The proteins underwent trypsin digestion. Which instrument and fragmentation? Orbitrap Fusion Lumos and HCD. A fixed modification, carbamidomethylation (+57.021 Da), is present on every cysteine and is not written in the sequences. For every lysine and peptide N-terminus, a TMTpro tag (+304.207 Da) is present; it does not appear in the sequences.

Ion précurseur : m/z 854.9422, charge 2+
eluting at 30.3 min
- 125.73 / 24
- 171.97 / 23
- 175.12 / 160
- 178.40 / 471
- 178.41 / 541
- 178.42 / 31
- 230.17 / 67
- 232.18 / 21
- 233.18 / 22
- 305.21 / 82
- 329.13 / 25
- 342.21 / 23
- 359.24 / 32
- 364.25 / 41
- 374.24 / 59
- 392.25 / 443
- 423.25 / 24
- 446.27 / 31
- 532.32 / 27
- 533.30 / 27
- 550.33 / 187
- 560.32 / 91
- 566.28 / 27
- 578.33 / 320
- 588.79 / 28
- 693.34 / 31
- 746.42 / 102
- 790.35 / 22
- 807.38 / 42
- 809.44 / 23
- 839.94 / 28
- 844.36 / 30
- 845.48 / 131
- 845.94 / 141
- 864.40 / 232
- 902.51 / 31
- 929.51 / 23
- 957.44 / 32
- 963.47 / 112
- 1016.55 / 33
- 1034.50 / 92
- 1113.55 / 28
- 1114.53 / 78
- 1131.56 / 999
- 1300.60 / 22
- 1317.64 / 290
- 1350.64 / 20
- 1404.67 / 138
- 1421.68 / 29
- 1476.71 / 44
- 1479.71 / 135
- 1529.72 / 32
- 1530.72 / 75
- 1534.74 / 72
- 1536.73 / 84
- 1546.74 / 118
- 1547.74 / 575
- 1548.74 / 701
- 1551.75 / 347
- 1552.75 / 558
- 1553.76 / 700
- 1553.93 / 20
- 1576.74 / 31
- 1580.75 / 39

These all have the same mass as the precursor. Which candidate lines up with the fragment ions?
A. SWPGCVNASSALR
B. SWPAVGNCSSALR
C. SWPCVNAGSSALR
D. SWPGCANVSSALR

Option B. Ion matches (b and y): 13 for A, 20 for B, 13 for C and 15 for D.

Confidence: 0.99
Marked peaks: 175.12 [y1] | 305.21 [tag ion] | 342.21 [y3-17] | 359.24 [y3] | 364.25 [a1] | 392.25 [b1] | 446.27 [y4] | 533.30 [y5] | 550.33 [a2] | 560.32 [b2-18] | 566.28 [y11^2] | 578.33 [b2] | 693.34 [y6] | 746.42 [b4] | 790.35 [y7-17] | 807.38 [y7] | 845.48 [b5] | 845.94 [precursor-18^2] | 864.40 [y8] | 902.51 [b6] | 963.47 [y9] | 1016.55 [b7] | 1034.50 [y10] | 1113.55 [y11-18] | 1114.53 [y11-17] | 1131.56 [y11] | 1300.60 [y12-17] | 1317.64 [y12] | 1350.64 [b10] | 1421.68 [b11]